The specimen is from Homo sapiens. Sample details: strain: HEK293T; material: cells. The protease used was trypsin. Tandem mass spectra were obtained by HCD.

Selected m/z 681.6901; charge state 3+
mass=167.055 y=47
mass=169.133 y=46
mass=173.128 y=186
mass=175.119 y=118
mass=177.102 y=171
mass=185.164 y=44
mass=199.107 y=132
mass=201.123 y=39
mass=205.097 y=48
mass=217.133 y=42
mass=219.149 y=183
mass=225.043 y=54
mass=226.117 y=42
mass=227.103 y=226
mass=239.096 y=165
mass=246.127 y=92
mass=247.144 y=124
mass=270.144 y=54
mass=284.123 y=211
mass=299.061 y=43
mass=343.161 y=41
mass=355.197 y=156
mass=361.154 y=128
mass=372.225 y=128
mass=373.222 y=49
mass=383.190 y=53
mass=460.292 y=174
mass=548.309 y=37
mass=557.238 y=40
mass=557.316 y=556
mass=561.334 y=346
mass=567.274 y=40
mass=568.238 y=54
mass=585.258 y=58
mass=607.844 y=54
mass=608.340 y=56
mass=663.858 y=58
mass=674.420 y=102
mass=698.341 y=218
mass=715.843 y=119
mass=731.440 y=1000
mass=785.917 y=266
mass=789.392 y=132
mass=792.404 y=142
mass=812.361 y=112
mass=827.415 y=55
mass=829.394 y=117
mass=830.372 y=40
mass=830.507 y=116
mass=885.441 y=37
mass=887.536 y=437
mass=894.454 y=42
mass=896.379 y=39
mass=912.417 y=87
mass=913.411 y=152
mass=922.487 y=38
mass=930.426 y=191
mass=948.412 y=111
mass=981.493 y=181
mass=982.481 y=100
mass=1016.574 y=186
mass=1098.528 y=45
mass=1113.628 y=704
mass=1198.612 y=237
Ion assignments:
ion	m/z
y1	175.12
y4	460.29
y5	561.33
y6	674.42
y7	731.44
y8	830.51
y9	887.54
y10	1016.57
y11	1113.63
y11^2+	557.32
y12^2+	607.84
b5	585.26
b6	698.34
b7	829.39
b8	930.43
y11-18^2+	548.31
b5-17	568.24
b7-17	812.36
b8-18	912.42
b8-17	913.41
internal TP	199.11
internal PE	227.10
internal PEG	284.12
internal NID	343.16
internal PEGV	383.19
y12^2+ M+1	608.34
Best match: QNIDNLMTPEGVGLTTALR
Match confidence: confident
Modifications: none
Molecular formula: C86H147N25O30S
Precursor mass error: +0.9 ppm
Explained intensity: 61%
Bond coverage: 12 of 18
Species: Homo sapiens